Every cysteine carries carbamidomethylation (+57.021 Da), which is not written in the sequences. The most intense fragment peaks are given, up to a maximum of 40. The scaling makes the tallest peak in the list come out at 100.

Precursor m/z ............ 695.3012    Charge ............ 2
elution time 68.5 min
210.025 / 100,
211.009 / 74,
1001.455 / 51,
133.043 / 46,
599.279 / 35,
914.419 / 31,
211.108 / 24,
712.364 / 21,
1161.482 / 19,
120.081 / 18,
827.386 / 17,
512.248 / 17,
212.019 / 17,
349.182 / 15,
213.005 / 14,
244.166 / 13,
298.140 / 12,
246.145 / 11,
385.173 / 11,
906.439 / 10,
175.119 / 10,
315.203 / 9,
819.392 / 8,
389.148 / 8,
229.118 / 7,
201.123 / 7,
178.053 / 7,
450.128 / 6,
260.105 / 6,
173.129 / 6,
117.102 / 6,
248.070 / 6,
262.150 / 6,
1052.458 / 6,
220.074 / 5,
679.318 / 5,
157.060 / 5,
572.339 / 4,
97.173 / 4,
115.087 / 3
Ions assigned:
175.119  y1
262.150  y2
349.182  y3
512.248  y4
599.279  y5
712.364  y6
827.386  y7
914.419  y8
1001.455  y9
1161.482  y10
229.118  b2
389.148  b3
211.108  b2-H2O
201.123  a2
450.128  CSSD internal
133.043  immonium C(cam)
Peptide: (+42.01)-SVCSSDLSYSSR
Reliability: secure
Lower-ranked matches: none
Formula: C55H88N16O24S
Protein's organism: Homo sapiens
Observed mass: 1388.588 Da

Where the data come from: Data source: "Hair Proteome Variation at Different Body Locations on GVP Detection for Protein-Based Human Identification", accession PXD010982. Taxonomy: Homo sapiens. The study examines how the hair proteome varies between body locations (head, arm, pubic) and whether this affects detection of genetically variant peptides used for protein-based human identification. Single one-inch hairs from three individuals, four replicate hairs per body location, were analysed by bottom-up proteomics, including one replicate set prepared by protein/DNA co-extraction. Recorded for this sample: material: hair. Digestion of the proteins employed trypsin. Instrument: Q Exactive, HCD.